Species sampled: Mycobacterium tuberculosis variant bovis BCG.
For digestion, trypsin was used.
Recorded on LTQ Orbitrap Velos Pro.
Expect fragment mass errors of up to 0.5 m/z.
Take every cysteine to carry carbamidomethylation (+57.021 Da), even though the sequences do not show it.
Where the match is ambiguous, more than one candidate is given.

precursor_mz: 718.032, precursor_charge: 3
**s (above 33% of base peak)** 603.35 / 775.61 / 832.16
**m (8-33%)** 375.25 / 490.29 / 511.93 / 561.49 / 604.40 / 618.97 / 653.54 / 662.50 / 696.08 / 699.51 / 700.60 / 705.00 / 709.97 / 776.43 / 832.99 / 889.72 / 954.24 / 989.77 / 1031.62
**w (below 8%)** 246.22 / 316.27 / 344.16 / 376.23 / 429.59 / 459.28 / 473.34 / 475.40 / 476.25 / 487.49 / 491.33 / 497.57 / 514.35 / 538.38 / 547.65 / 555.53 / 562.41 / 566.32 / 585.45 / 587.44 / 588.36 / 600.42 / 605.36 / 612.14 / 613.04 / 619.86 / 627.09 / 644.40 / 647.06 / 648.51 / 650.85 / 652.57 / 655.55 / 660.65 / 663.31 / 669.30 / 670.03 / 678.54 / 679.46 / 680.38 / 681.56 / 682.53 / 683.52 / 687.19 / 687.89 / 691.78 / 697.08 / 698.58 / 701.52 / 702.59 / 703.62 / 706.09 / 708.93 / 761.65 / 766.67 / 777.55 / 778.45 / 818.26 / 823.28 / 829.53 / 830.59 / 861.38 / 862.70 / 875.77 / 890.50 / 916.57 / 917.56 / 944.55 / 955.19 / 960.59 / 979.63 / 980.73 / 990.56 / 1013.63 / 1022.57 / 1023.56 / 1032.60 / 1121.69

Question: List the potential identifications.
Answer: GHHYAIVDEVDSILIDEAR
Reliability: 0.99

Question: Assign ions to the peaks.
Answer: 246.22 (y(2)), 375.25 (y(3)), 490.29 (y(4)), 603.35 (y(5)), 916.57 (y(8)), 1031.62 (y(9)), 566.32 (b(5)), 1022.57 (b(9)), 511.93 (b(9)^2), 561.49 (b(10)^2), 618.97 (b(11)^2), 662.50 (b(12)^2), 775.61 (b(14)^2), 832.16 (b(15)^2), 889.72 (b(16)^2), 954.24 (b(17)^2), 989.77 (b(18)^2), 709.97 (b(13)-H2O^2), 653.54 (b(12)-H2O^2 or y(17)^3), 699.51 (y(6)-NH3 or y(18)^3), 376.23 (y(3) M+1), 491.33 (y(4) M+1), 604.40 (y(5) M+1), 917.56 (y(8) M+1), 1023.56 (b(9) M+1), 1032.60 (y(9) M+1)